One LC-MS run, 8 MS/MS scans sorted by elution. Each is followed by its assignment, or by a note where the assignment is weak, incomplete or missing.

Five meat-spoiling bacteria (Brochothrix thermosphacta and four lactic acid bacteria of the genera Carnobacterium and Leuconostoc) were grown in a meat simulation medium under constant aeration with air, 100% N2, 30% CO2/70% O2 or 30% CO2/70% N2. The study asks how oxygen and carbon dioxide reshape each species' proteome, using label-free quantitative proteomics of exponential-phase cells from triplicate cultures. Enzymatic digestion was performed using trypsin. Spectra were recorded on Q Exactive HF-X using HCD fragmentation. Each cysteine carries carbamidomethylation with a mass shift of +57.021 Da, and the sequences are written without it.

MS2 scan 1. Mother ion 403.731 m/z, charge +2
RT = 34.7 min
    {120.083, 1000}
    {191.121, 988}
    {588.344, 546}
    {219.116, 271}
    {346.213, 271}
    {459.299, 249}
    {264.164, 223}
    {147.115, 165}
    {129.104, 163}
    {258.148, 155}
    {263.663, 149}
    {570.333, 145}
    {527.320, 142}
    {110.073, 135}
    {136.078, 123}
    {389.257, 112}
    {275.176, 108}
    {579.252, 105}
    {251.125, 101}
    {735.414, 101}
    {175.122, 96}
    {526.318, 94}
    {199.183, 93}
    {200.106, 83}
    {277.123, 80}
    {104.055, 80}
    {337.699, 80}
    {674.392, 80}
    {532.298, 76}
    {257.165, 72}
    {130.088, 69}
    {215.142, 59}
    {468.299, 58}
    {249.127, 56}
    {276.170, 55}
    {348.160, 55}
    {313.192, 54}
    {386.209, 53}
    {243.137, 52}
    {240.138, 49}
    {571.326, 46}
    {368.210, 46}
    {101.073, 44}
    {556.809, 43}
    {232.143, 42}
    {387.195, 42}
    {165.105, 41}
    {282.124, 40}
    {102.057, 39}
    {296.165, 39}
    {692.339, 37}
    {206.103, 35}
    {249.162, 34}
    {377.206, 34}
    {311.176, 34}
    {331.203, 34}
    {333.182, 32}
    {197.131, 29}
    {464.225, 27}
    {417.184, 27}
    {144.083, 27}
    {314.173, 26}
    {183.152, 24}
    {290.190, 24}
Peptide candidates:
1. AFEIAQK, almost certain
Monoisotopic mass: 805.4334 Da
Explained intensity: 66%
Backbone bonds with an ion: 6 of 6
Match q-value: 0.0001
Residues the ladder does not order: none
Explained peaks: imm. F 120.083 | a2 191.121 | y5 588.344 | b2 219.116 | y3 346.213 | y4 459.299 | y1 147.115 | y1-H2O 129.104 | y2-NH3 258.148 | y5-H2O 570.333 | y2 275.176 | y6 735.414 | int(AQ) 200.106 | int(FE) 277.123 | y2-H2O 257.165 | y1-NH3 130.088 | int(EI-CO) 215.142 | int(FE-CO) 249.127 | b3 348.160 | int(IAQ) 313.192 | int(EI) 243.137 | y6(2+) 368.210 | imm. Q 101.073 | imm. E 102.057 | int(EIA-H2O) 296.165 | int(EIA) 314.173

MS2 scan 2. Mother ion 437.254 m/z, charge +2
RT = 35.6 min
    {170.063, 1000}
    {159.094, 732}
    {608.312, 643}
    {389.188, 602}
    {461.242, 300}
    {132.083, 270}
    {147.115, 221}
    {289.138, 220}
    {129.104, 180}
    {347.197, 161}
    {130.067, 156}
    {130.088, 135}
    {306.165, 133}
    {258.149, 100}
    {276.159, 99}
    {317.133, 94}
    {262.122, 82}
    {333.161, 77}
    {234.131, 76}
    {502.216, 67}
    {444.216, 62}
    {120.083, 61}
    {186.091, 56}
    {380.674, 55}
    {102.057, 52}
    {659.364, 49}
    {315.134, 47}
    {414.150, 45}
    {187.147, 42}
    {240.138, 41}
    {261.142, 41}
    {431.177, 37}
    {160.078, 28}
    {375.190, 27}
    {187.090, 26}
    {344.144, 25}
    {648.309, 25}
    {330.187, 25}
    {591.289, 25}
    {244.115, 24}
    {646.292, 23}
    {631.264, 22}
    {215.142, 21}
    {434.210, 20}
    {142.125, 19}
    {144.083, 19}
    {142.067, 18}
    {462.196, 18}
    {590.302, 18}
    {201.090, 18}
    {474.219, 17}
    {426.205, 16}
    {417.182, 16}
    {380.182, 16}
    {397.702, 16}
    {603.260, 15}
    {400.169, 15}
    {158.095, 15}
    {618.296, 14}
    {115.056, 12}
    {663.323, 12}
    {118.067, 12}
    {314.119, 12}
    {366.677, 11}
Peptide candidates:
1. ITPNGMIK, more likely than not
Explained peaks: y1 147.115 | y1-NH3 130.088 | y6 659.364 | a2 187.147 | y6(2+) 330.187 | b2 215.142

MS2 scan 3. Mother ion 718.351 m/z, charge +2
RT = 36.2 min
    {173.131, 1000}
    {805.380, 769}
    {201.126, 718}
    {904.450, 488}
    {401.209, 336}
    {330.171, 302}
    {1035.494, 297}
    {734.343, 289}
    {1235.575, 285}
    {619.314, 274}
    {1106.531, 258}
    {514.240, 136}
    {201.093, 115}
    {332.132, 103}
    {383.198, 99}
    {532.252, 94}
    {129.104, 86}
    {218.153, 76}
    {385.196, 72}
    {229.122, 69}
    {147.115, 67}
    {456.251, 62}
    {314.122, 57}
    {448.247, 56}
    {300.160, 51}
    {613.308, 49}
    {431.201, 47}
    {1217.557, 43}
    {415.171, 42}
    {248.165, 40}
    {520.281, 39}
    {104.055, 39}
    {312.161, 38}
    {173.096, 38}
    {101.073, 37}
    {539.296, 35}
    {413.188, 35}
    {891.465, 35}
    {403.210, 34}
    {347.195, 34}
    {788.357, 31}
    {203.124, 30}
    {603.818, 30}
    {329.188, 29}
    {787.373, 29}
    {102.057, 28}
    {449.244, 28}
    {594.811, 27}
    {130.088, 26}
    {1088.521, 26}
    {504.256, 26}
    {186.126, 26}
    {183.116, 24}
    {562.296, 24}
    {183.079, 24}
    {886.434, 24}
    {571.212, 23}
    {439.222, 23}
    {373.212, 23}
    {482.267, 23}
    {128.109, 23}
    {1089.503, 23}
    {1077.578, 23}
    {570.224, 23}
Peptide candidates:
1. TVEAMVADGNTEAK, almost certain
Monoisotopic mass: 1434.6661 Da
Explained intensity: 88%
Backbone bonds with an ion: 12 of 13
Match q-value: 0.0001
Residues the ladder does not order: T1-V2
Explained peaks: a2 173.131 | y8 805.380 | b2 201.126 | y9 904.450 | b4 401.209 | b3 330.171 | y10 1035.494 | y7 734.343 | y12 1235.575 | y6 619.314 | y11 1106.531 | b5-H2O 514.240 | int(EAM) 332.132 | b4-H2O 383.198 | b5 532.252 | y1-H2O 129.104 | y2 218.153 | int(VE) 229.122 | y1 147.115 | int(EAM-H2O) 314.122 | y4 448.247 | int(VEA) 300.160 | b6-H2O 613.308 | int(VEAM) 431.201 | y12-H2O 1217.557 | imm. M 104.055 | b3-H2O 312.161 | y3 347.195 | y8-NH3 788.357 | y3-H2O 329.188 | y8-H2O 787.373 | imm. E 102.057 | y1-NH3 130.088 | y11-H2O 1088.521 | a5 504.256 | b2-H2O 183.116 | y5 562.296 | y9-H2O 886.434 | a4 373.212 | b11 1089.503

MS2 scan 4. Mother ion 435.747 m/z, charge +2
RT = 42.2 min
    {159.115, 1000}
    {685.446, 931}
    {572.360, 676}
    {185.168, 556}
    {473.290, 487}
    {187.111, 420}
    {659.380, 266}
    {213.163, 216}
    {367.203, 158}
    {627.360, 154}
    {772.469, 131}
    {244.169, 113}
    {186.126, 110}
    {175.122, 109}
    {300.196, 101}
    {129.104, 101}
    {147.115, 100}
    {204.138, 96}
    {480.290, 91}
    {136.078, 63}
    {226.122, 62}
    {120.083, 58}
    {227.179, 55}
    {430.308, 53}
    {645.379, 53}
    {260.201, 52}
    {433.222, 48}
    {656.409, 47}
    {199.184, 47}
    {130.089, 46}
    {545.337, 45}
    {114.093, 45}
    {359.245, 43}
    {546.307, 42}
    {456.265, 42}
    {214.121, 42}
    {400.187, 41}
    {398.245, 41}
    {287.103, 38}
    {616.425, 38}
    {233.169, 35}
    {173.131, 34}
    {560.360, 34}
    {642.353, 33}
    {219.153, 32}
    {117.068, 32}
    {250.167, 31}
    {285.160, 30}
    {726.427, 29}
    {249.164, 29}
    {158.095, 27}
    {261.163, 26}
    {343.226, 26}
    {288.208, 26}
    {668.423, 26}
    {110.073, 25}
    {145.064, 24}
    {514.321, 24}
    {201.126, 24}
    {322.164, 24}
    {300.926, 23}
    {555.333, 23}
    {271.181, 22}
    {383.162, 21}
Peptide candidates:
1. GSVFIYGK, almost certain
Monoisotopic mass: 869.4647 Da
Explained intensity: 21%
Backbone bonds with an ion: 6 of 7
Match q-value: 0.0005
Residues the ladder does not order: G1-S2
Explained peaks: y2-NH3 187.111 | y3 367.203 | y5 627.360 | y2-H2O 186.126 | y1-H2O 129.104 | y1 147.115 | y2 204.138 | y4 480.290 | imm. Y 136.078 | b3-H2O 226.122 | imm. F 120.083 | y1-NH3 130.089 | a2 117.068 | y6 726.427 | b2 145.064
Probably co-isolated: SVIVNALR/2 at m/z 436.28, with y1 175.122 | y2 288.208 | b3 300.196 | y3 359.245 | y4 473.290 | y5 572.360 | y6 685.446

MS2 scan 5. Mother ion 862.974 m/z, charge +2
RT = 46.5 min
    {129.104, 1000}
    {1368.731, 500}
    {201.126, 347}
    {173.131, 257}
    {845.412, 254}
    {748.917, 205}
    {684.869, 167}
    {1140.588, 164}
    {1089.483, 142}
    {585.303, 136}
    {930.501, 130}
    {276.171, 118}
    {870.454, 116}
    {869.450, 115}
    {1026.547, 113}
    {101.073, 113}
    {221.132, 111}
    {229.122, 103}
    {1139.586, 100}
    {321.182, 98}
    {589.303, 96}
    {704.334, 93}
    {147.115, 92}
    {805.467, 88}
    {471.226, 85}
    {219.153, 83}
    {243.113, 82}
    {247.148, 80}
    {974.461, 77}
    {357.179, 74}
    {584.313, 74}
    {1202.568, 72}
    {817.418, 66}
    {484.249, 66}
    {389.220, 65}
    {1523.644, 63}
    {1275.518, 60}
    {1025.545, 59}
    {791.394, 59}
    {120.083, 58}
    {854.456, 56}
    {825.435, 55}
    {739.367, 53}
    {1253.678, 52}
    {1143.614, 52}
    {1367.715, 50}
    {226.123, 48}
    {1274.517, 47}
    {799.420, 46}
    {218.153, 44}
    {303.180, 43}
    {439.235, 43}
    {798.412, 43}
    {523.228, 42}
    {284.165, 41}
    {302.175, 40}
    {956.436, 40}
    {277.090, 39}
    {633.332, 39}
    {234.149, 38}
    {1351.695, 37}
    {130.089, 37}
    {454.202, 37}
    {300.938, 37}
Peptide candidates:
1. DIKPQNVLIDAEGNAK, almost certain
Monoisotopic mass: 1723.9105 Da
Explained intensity: 51%
Backbone bonds with an ion: 11 of 15
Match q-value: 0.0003
Residues the ladder does not order: P4-Q5, N6-V7, A11-E12, G13-N14
Explained peaks: y1-H2O 129.104 | y13 1368.731 | a2 201.126 | y14(2+) 748.917 | y13(2+) 684.869 | y9 930.501 | imm. Q 101.073 | b2 229.122 | y6 589.303 | y7 704.334 | y1 147.115 | y15(2+) 805.467 | int(GNA) 243.113 | y8 817.418 | y4 389.220 | prec-NH3(2+) 854.456 | y12-H2O 1253.678 | y11 1143.614 | y2 218.153 | int(PQNV) 439.235 | y13-NH3 1351.695 | y1-NH3 130.089
Probably co-isolated: DLQNLNGVANVTYSSK/2 at m/z 861.95, with y2 234.149 | y3 321.182 | b3 357.179 | b4 471.226 | y4 484.249 | b5 584.313 | y7 798.412 | y8 869.450 | y10 1025.545 | y11 1139.586

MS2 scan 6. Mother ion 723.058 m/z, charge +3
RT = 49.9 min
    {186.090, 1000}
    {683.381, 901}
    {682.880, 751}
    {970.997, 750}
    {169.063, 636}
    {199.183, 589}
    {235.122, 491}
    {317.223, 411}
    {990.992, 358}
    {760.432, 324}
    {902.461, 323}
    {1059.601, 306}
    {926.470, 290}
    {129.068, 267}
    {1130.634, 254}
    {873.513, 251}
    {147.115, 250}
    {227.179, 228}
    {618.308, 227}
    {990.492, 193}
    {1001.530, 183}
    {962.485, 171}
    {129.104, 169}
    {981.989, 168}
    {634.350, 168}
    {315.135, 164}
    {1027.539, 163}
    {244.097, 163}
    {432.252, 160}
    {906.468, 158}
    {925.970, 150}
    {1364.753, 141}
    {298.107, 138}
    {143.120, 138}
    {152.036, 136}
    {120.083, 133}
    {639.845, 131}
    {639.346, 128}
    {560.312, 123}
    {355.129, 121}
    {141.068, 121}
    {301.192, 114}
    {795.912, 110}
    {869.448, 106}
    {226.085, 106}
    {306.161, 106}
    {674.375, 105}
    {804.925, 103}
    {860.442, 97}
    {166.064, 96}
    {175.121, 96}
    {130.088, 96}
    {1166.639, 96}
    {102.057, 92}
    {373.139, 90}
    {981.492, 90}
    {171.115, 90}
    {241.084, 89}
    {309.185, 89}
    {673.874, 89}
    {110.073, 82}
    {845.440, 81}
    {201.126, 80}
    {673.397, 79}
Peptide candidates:
1. IIENNRPETVVGNLWQER, highly likely
Monoisotopic mass: 2166.1182 Da
Explained intensity: 22%
Backbone bonds with an ion: 8 of 17
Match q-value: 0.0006
Residues the ladder does not order: N4-V10, N13-L14, W15-E17
Explained peaks: y16(2+) 970.997 | a2 199.183 | y7 902.461 | b2 227.179 | y4 618.308 | y8 1001.530 | y16-NH3(2+) 962.485 | y17(2+) 1027.539 | y15(2+) 906.468 | y1 175.121 | b10 1166.639 | imm. E 102.057 | y6 845.440

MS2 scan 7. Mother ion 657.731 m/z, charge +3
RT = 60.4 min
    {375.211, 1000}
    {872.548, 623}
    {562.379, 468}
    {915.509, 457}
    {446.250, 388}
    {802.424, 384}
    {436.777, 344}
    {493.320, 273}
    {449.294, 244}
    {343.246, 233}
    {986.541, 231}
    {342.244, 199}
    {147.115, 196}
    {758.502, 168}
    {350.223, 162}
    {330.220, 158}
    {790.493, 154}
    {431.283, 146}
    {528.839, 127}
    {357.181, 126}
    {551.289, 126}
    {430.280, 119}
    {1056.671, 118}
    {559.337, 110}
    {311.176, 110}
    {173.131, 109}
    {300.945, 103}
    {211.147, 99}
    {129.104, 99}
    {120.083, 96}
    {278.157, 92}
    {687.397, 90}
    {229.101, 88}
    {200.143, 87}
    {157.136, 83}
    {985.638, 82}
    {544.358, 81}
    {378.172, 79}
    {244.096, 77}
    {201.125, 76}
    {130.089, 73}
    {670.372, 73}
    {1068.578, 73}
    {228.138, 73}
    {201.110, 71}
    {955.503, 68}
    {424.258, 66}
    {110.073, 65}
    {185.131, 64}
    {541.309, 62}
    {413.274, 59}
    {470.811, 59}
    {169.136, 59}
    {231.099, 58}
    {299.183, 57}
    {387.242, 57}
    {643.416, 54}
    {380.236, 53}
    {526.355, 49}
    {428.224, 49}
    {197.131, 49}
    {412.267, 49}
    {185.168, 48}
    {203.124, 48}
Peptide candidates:
1. LVHVLPVNLALDQLAPMK, almost certain
Monoisotopic mass: 1970.1387 Da
Explained intensity: 76%
Backbone bonds with an ion: 15 of 17
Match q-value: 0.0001
Residues the ladder does not order: L1-H3
Explained peaks: y3 375.211 | b8 872.548 | b5 562.379 | y8 915.509 | y4 446.250 | y7 802.424 | b8(2+) 436.777 | b9(2+) 493.320 | b4 449.294 | y9 986.541 | y1 147.115 | b7 758.502 | b3 350.223 | b6(2+) 330.220 | b4-H2O 431.283 | b10(2+) 528.839 | int(LDQ) 357.181 | b10 1056.671 | y5 559.337 | int(PVN) 311.176 | int(LP) 211.147 | y1-H2O 129.104 | y2 278.157 | y6 687.397 | int(NL-CO) 200.143 | int(LA-CO) 157.136 | b9 985.638 | int(DQ) 244.096 | y1-NH3 130.089 | y6-NH3 670.372 | int(NL) 228.138 | int(LPVN) 424.258 | imm. H 110.073 | int(LA) 185.131 | y10-H2O(2+) 541.309 | int(PV-CO) 169.136 | int(PV) 197.131 | a2 185.168

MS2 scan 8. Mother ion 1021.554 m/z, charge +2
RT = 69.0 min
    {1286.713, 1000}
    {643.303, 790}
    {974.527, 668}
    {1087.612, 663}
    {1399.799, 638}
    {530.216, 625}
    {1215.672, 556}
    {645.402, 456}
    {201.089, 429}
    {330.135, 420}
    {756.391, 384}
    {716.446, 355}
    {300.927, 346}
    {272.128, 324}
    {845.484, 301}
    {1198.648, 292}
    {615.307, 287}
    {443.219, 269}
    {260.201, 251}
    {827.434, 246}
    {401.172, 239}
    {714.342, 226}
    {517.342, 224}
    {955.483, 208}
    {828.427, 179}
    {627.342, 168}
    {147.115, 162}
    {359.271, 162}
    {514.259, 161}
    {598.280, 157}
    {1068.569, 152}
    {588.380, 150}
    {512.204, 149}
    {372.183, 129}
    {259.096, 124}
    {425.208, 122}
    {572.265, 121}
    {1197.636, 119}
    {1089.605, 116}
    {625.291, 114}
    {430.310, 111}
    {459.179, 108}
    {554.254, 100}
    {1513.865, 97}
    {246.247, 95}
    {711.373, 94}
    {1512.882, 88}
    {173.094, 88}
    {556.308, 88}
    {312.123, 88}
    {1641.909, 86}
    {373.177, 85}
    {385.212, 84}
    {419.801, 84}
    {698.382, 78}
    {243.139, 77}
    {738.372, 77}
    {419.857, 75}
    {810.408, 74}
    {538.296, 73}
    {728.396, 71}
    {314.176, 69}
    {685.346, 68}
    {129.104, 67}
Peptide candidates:
1. AEAEEILAQLEEAGASAVIK, almost certain
Monoisotopic mass: 2041.0579 Da
Explained intensity: 80%
Backbone bonds with an ion: 18 of 19
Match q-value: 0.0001
Residues the ladder does not order: A1-E2
Explained peaks: y13 1286.713 | b6 643.303 | y10 974.527 | y11 1087.612 | y14 1399.799 | b5 530.216 | y12 1215.672 | y7 645.402 | b2 201.089 | int(EAE) 330.135 | b7 756.391 | y8 716.446 | b3 272.128 | y9 845.484 | y12-NH3 1198.648 | a6 615.307 | int(AEEI) 443.219 | y2 260.201 | b8 827.434 | b4 401.172 | y5 517.342 | b9 955.483 | y1 147.115 | y3 359.271 | b10 1068.569 | y6 588.380 | b5-H2O 512.204 | int(EEI) 372.183 | int(EE) 259.096 | b6-H2O 625.291 | y4 430.310 | int(EAEE) 459.179 | y15 1512.882 | a2 173.094 | int(EAE-H2O) 312.123 | a4 373.177 | int(EI) 243.139 | b7-H2O 738.372 | a7 728.396 | y1-H2O 129.104